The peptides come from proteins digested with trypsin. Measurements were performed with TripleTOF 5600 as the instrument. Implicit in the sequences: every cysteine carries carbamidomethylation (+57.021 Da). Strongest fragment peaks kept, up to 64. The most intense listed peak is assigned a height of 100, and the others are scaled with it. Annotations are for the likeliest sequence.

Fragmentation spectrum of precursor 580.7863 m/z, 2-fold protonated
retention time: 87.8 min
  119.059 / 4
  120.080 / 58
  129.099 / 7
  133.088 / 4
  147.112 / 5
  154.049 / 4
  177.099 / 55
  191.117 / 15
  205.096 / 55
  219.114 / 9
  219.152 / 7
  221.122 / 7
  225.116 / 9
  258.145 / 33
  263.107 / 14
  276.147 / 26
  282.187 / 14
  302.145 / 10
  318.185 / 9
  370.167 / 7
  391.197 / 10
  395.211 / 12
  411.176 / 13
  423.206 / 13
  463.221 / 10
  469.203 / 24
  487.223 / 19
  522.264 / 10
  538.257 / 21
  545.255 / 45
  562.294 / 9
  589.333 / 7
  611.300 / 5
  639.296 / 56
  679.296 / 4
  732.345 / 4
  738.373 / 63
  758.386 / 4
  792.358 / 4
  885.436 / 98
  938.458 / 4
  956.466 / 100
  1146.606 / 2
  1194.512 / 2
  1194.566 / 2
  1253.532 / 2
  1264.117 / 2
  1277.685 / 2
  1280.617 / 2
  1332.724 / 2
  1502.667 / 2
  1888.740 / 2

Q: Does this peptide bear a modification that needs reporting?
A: The answer is no.

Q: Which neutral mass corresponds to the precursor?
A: Mass (neutral) 1159.558 Da, computed as (m/z − 1.00728) × 2.

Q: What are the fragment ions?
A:
147.112: y1 +K
538.257: y4 +FDE
639.296: y5 +T
738.373: y6 +V
885.436: y7 +F
956.466: y8 +A
205.096: b2 +GF
423.206: b4 +AF
522.264: b5 +V
258.145: y2-H2O
938.458: y8-H2O
177.099: a2
120.080: immonium F

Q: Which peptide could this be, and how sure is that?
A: GFAFVTFDEK
Certainty: high

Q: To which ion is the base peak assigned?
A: The ion at m/z 956.466 is y8, corresponding to the last 8 residues (AFVTFDEK), charge 1+.